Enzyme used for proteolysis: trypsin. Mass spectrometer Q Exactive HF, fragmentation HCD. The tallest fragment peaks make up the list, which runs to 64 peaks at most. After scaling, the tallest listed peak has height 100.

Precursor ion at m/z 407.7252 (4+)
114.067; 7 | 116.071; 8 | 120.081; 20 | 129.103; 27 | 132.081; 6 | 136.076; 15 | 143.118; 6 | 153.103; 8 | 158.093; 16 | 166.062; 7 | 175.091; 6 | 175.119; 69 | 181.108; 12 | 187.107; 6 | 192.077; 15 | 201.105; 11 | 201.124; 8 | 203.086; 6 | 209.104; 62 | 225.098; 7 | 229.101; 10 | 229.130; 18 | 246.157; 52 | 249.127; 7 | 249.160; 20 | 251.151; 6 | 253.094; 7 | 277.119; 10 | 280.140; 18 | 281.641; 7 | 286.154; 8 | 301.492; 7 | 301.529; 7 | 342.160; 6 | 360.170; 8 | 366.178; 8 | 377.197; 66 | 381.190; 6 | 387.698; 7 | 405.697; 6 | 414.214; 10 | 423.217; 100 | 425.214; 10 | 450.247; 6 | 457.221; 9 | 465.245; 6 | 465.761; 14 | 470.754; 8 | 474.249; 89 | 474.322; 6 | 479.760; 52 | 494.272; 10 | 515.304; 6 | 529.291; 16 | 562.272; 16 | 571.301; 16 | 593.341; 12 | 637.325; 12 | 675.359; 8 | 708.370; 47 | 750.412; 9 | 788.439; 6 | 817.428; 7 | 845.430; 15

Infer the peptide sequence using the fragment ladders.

Charge 4+ and m/z 407.7252 put the neutral mass of the precursor at 1626.872 Da.

y ladder, read from the C-terminal end, beginning with water plus a proton (19.018):
y1 175.119: +156.101 = R
y2 246.157: +71.038 = A
y3 377.197: +131.040 = M
y4 474.249: +97.052 = P
y5 571.301: +97.052 = P
Gap between the last y ion and the whole peptide (MH+): 1056.58 = a gap that this step does not resolve

For the b series, read from the N-terminus and start from a proton (1.007):
b2 209.104: +208.097 = a mass that would fit A + H
b3 280.140: +71.036 = A
b4 381.190: +101.050 = T
b5 494.272: +113.082 = L/I
b6 593.341: +99.069 = V
b7 708.370: +115.029 = D
b8 845.430: +137.060 = H

Between the cleavages of b 845.430 and y 571.301, by the precursor mass: 212.16 = a mass that would fit L/I + V

Partial sequence: <gap 208.097>ATLVDH<gap 212.16>PPMAR. I and L are not distinguished.

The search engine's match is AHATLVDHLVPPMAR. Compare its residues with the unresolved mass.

AH accounts for the 208.097 gap (calc. 208.096).
LV accounts for the 212.16 gap (calc. 212.152).
The whole peptide comes to 1626.866 Da, against 1626.872 measured.

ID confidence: secure
Fragment assignments:
mz,ion
158.093,y1-NH3
175.091,internal MA-CO
175.119,y1
181.108,a2
201.105,internal PM-CO
203.086,internal MA
209.104,b2
225.098,internal DH-CO
229.101,internal PM
229.130,y2-NH3
246.157,y2
251.151,internal HL
253.094,internal DH
280.140,b3
286.154,y5++
360.170,y3-NH3
366.178,internal DHL
377.197,y3
381.190,b4
414.214,b8-H2O++
423.217,b8++
450.247,y12+++
457.221,y4-NH3
465.245,internal LVDH
470.754,b9-H2O++
474.249,y4
479.760,b9++
494.272,b5
529.291,b10++
571.301,y5
593.341,b6
708.370,b7
817.428,a8
845.430,b8